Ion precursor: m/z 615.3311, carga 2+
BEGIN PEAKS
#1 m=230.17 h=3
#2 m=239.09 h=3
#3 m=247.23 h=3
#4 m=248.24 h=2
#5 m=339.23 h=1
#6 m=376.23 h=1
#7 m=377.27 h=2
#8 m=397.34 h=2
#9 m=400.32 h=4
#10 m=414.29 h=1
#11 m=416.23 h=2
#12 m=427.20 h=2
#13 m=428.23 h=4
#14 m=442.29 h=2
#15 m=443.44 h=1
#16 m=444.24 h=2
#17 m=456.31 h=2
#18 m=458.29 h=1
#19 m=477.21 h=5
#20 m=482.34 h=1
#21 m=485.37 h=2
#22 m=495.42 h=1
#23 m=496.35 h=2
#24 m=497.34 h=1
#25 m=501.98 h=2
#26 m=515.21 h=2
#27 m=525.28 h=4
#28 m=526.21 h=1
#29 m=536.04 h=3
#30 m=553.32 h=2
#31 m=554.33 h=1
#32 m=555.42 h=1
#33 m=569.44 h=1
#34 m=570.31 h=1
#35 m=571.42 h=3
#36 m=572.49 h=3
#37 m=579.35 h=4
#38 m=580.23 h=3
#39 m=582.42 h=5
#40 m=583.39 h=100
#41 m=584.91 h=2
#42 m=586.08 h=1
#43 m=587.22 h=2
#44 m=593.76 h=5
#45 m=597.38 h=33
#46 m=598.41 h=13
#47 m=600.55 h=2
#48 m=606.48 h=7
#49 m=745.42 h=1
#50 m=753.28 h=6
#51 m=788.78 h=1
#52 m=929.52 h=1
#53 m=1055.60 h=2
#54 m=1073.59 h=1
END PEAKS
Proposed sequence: [TMT6plex]-ALAPM[Oxidation]YYR (0.90)
PTMs: a TMT 6/10/11-plex tag on the N-terminus and oxidation on M5; Precursor error: -0.1 ppm; Explained intensity: 5%; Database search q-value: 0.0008; Protein: Ras-related protein Rab-22A (Rab22a, P35285); Protein's organism: Mus musculus; Precursor neutral mass: 1228.648 Da; Order taken from the database: A1-A3, M5-R8
Fragment ions: 485.37 = b3 | 582.42 = b4 | 606.48 = p-H2O^2+

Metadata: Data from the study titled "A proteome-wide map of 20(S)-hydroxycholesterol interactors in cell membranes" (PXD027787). Source organism: Mus musculus. Sample conditions: strain: NIH3T3; material: cell lysate; extract: biotinylated 20(S)-hydroxycholesterol probe pulldown; method: TMT6plex labelling, real-time search. Digestion was done with trypsin. Fragmentation technique: CID. Fragment m/z values are accurate only to about 0.5.